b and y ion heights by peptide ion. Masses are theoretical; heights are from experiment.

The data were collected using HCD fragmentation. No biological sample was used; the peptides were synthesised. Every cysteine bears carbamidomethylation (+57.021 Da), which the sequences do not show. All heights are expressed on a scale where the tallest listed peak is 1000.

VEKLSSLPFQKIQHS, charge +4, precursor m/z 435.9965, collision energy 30
106.0499|40 <y1>
229.1183|70 <b2>
242.6293|10 <y4 2+>
243.1088|220 <y2>
306.6768|20 <y5 2+>
322.6843|20 <b6 2+>
328.8469|250 <y8 3+>
357.2133|40 <b3>
370.7061|30 <y6 2+>
371.1674|80 <y3>
427.7527|20 <b8 2+>
444.2403|210 <y7 2+>
470.2973|70 <b4>
484.2514|290 <y4>
492.7667|1000 <y8 2+>
504.9559|30 <y13 3+>
547.9702|40 <y14 3+>
549.3087|60 <y9 2+>
557.3293|30 <b5>
592.8248|40 <y10 2+>
612.3464|190 <y5>
636.3408|100 <y11 2+>
644.3614|160 <b6>
692.8828|80 <y12 2+>
740.4050|130 <y6>
757.4454|30 <b7>
887.4734|110 <y7>
984.5261|100 <y8>

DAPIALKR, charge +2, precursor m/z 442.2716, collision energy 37
175.1190|300 <y1>
187.0713|80 <b2>
244.1712|20 <y4 2+>
284.1241|60 <b3>
300.7132|70 <y5 2+>
303.2139|70 <y2>
349.2396|420 <y6 2+>
384.7581|10 <y7 2+>
416.2980|150 <y3>
487.3351|1000 <y4>
600.4191|420 <y5>
697.4719|280 <y6>

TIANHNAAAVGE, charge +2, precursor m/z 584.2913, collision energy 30
148.0604|230 <y1>
205.0819|800 <y2>
215.1390|60 <b2>
304.1503|170 <y3>
397.2012|120 <b8 2+>
432.7198|110 <b9 2+>
722.3580|80 <b7>
793.3951|270 <b8>
864.4323|1000 <b9>
953.4435|60 <y10>
963.5007|350 <b10>

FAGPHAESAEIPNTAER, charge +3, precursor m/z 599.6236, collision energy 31
175.1190|110 <y1>
219.1128|10 <b2>
344.1747|480 <y6 2+>
375.1987|20 <y3>
400.7167|30 <y7 2+>
476.2463|100 <y4>
499.2223|50 <b10 2+>
510.2459|40 <b5>
544.2725|20 <y10 2+>
555.7643|10 <b11 2+>
581.2831|70 <b6>
590.2892|220 <y5>
687.3420|1000 <y6>
710.3256|60 <b7>
789.8790|20 <y15 2+>
797.3577|50 <b8>
800.4261|30 <y7>
825.3975|20 <y16 2+>
868.3948|120 <b9>
997.4374|530 <b10>
1110.5215|110 <b11>

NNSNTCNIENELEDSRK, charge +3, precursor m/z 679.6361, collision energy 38
147.1128|80 <y1>
229.0931|430 <b2>
303.2139|40 <y2>
316.1252|40 <b3>
390.2459|1000 <y3>
495.7462|40 <y8 2+>
505.2729|390 <y4>
531.2158|40 <b5>
560.2675|70 <y9 2+>
634.3155|570 <y5>
673.8309|80 <y11 2+>
747.3995|600 <y6>
753.8463|40 <y12 2+>
804.3701|40 <y13 2+>
876.4421|230 <y7>
990.4850|650 <y8>
1119.5277|610 <y9>
1232.6117|130 <y10>
1346.6547|140 <y11>
1506.6853|30 <y12>

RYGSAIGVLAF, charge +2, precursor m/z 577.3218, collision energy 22
166.0863|230 <y1>
237.1234|380 <y2>
350.2074|140 <y3>
353.1876|40 <b7 2+>
402.7218|460 <b8 2+>
459.2638|1000 <b9 2+>
494.7823|600 <b10 2+>
506.2973|30 <y5>
535.2623|20 <b5>
619.3813|10 <y6>
648.3464|120 <b6>
705.3679|140 <b7>
804.4363|860 <b8>
917.5203|630 <b9>
988.5574|270 <b10>

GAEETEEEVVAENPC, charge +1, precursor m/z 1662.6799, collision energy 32
129.0659|30 <b2>
179.0485|100 <y1>
258.1085|120 <b3>
276.1013|1000 <y2>
387.1510|250 <b4>
390.1442|150 <y3>
488.1987|180 <b5>
617.2413|230 <b6>
746.2839|340 <b7>
875.3265|620 <b8>
974.3949|460 <b9>
1073.4634|160 <b10>
1144.5005|70 <b11>

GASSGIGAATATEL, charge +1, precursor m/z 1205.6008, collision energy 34
129.0659|172 <b2>
132.1019|16 <y1>
216.0979|281 <b3>
261.1445|125 <y2>
303.1299|203 <b4>
360.1514|719 <b5>
362.1922|344 <y3>
433.2293|109 <y4>
473.2354|1000 <b6>
530.2569|281 <b7>
534.2770|109 <y5>
601.2940|500 <b8>
672.3311|406 <b9>
733.3727|47 <y8>
773.3788|172 <b10>
844.4159|62 <b11>

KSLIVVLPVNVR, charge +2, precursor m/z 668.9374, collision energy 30
175.1190|80 <y1>
216.1343|80 <b2>
274.1874|20 <y2>
329.2183|140 <b3>
388.2303|20 <y3>
442.3024|280 <b4>
487.2987|10 <y4>
541.3708|270 <b5>
584.3515|640 <y5>
640.4392|190 <b6>
697.4355|500 <y6>
753.5233|180 <b7>
796.5040|840 <y7>
895.5724|1000 <y8>
1008.6564|320 <y9>
1121.7405|170 <y10>
1208.7725|240 <y11>

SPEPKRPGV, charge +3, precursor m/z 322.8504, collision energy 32
118.0863|20 <y1>
185.0921|50 <b2>
272.1605|130 <y3>
314.1347|10 <b3>
327.2083|330 <y6 2+>
428.2616|160 <y4>
440.2560|30 <y8 2+>
556.3566|290 <y5>
653.4093|1000 <y6>
782.4519|110 <y7>

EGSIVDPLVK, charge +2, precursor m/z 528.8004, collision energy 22
147.1128|120 <y1>
187.0713|50 <b2>
246.1812|40 <y2>
274.1034|90 <b3>
387.1874|50 <b4>
392.2524|70 <y7 2+>
435.7684|50 <y8 2+>
456.3181|270 <y4>
486.2558|20 <b5>
571.3450|840 <y5>
601.2828|30 <b6>
670.4134|1000 <y6>
783.4974|130 <y7>
870.5295|80 <y8>
910.4880|20 <b9>
927.5510|30 <y9>

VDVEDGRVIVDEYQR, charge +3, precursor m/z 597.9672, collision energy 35
175.1190|190 <y1>
215.1026|470 <b2>
303.1775|30 <y2>
314.1711|40 <b3>
386.1852|10 <b7 2+>
466.2408|160 <y3>
589.3198|10 <y9 2+>
595.2834|440 <y4>
617.8306|950 <y10 2+>
675.3441|480 <y11 2+>
710.3104|210 <y5>
739.8654|650 <y12 2+>
771.3632|60 <b7>
789.3995|1000 <y13 2+>
809.3788|190 <y6>
846.9130|960 <y14 2+>
870.4316|50 <b8>
922.4629|100 <y7>
983.5156|120 <b9>
1021.5313|90 <y8>

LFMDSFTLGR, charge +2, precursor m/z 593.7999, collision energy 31
175.1190|20 <y1>
232.1404|50 <y2>
261.1598|330 <b2>
345.2245|30 <y3>
446.2722|90 <y4>
507.2272|10 <b4>
593.3406|130 <y5>
680.3726|340 <y6>
795.3995|500 <y7>
926.4400|1000 <y8>
1073.5084|160 <y9>